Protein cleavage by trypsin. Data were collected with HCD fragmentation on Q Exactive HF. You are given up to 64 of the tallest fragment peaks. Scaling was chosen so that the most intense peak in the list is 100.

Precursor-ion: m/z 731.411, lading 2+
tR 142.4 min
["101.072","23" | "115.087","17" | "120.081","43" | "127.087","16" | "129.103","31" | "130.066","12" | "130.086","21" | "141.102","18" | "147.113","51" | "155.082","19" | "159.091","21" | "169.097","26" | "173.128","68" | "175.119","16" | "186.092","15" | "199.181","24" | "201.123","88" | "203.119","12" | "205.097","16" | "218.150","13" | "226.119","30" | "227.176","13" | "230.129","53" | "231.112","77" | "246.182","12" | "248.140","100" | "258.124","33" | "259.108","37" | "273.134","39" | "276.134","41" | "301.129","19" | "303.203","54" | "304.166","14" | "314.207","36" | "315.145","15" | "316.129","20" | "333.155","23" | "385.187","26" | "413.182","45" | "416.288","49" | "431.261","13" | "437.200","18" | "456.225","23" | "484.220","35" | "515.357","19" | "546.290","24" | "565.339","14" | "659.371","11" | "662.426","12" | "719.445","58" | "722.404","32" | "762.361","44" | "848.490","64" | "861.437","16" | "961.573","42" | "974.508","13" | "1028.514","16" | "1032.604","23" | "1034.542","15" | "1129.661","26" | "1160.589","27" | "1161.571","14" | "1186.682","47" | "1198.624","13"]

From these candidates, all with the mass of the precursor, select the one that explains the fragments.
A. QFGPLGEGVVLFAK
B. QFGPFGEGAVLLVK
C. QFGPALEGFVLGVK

Answer: C

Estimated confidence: very high
Explained peaks:
y1 +K	147.11
y2 +V	246.18
y3 +G	303.20
y4 +L	416.29
y5 +V	515.36
y6 +F	662.43
y7 +G	719.45
y8 +E	848.49
y9 +L	961.57
y10 +A	1032.60
y11 +P	1129.66
y11++	565.34
y12 +G	1186.68
b2 +QF	276.13
b3 +G	333.16
y1-H2O	129.10
y1-NH3	130.09
b2-H2O	258.12
b2-NH3	259.11
b3-H2O	315.15
b3-NH3	316.13
b4-NH3	413.18
b5-NH3	484.22
b10-H2O	1028.51
b12-H2O	1198.62
a1	101.07
a2	248.14
p-H2O++	722.40
int GP-CO	127.09
int PA-CO	141.10
int GP	155.08
int PA	169.10
int FG	205.10
int GPA	226.12
int GFV	304.17
imm(F)	120.08
Looks chimeric with: NWGELVPIDMMR [z=2] - y1 175.12, b2 301.13, y3 437.20, y6 762.36, y7 861.44, y10 1160.59